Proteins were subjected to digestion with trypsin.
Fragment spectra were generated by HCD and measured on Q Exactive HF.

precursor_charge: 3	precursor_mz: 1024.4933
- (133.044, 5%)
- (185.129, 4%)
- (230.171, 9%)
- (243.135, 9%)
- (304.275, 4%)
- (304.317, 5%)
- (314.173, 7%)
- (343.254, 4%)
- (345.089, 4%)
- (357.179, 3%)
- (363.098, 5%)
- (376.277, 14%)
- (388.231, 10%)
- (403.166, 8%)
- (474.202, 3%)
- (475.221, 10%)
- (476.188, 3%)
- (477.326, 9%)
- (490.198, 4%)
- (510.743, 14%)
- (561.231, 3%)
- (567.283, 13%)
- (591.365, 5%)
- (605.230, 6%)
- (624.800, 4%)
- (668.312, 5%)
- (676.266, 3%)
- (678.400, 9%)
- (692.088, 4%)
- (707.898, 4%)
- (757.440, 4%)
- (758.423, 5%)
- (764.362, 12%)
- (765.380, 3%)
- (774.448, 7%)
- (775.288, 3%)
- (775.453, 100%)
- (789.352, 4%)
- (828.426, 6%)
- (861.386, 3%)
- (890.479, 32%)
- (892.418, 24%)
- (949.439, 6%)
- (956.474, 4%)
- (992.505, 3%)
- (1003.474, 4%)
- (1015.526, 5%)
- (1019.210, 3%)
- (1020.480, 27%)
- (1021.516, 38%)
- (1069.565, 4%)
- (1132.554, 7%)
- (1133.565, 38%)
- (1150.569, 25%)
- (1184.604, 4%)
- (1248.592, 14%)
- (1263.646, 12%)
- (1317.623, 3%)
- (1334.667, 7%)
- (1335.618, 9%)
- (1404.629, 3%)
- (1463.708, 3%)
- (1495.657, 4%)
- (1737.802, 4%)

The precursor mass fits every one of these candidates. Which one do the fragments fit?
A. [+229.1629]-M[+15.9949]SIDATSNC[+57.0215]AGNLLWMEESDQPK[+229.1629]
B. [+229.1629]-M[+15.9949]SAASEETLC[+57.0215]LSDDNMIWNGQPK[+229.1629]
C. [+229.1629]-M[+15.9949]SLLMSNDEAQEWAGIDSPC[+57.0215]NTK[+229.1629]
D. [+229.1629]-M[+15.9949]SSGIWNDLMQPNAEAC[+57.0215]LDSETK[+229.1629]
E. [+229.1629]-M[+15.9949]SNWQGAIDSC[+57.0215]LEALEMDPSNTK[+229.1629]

[+229.1629]-M[+15.9949]SNWQGAIDSC[+57.0215]LEALEMDPSNTK[+229.1629], labeled E.

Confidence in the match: confident
Assigned peaks:
- 376.277: y1
- 477.326: y2
- 591.365: y3
- 678.400: y4
- 775.453: y5
- 388.231: y5++
- 890.479: y6
- 1021.516: y7
- 1150.569: y8
- 1263.646: y9
- 1334.667: y10
- 1463.708: y11
- 764.362: b4
- 892.418: b5
- 949.439: b6
- 1020.480: b7
- 1133.565: b8
- 1248.592: b9
- 1335.618: b10
- 1495.657: b11
- 1737.802: b13
- 757.440: y5-H2O
- 758.423: y5-NH3
- 1132.554: y8-H2O
- 828.426: b5-CH4SO
- 1069.565: b8-CH4SO
- 1317.623: b10-H2O
- 185.129: int(AI)
- 243.135: int(LE)
- 314.173: int(LEA)
- 345.089: int(DSC[+57.0215]-H2O)
- 357.179: int(GAID)
- 363.098: int(DSC[+57.0215])
- 403.166: int(C[+57.0215]LE)
- 474.202: int(C[+57.0215]LEA)
- 490.198: int(SC[+57.0215]LE)
- 133.044: immonium C(cam)
- 230.171: tag ion